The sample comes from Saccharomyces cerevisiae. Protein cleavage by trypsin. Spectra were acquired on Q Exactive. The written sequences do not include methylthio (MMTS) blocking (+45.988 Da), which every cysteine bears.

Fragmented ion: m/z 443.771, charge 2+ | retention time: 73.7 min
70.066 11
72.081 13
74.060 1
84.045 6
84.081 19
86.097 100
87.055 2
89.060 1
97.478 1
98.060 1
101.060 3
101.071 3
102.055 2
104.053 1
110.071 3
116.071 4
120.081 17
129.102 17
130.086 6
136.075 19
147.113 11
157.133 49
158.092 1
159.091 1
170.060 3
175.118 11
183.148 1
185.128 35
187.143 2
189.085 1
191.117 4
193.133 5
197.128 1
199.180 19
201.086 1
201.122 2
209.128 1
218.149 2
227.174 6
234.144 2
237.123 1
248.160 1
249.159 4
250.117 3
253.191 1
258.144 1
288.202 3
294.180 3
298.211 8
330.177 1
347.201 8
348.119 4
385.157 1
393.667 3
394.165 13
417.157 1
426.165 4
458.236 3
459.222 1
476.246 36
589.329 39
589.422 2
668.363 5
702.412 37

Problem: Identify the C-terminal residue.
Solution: Arginine [R].

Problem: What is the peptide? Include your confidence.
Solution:
1. ALLIETAR	99%

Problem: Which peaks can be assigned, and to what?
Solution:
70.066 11 ?
72.081 13 ?
74.060 1 imm. T
84.045 6 imm. E-18
84.081 19 ?
86.097 100 imm. L/I
87.055 2 ?
89.060 1 ?
97.478 1 ?
98.060 1 ?
101.060 3 ?
101.071 3 ?
102.055 2 imm. E
104.053 1 ?
110.071 3 ?
116.071 4 ?
120.081 17 ?
129.102 17 ?
130.086 6 ?
136.075 19 ?
147.113 11 ?
157.133 49 a2
158.092 1 y1-17
159.091 1 ?
170.060 3 ?
175.118 11 y1
183.148 1 ?
185.128 35 b2
187.143 2 ?
189.085 1 ?
191.117 4 ?
193.133 5 ?
197.128 1 ?
199.180 19 LL-28 internal
201.086 1 ?
201.122 2 ?
209.128 1 ?
218.149 2 ?
227.174 6 LL internal
234.144 2 ?
237.123 1 ?
248.160 1 ?
249.159 4 ?
250.117 3 ?
253.191 1 ?
258.144 1 ?
288.202 3 ?
294.180 3 ?
298.211 8 b3
330.177 1 y3-17
347.201 8 y3
348.119 4 ?
385.157 1 ?
393.667 3 ?
394.165 13 ?
417.157 1 ?
426.165 4 ?
458.236 3 y4-18
459.222 1 y4-17
476.246 36 y4
589.329 39 y5
589.422 2 ?
668.363 5 ?
702.412 37 y6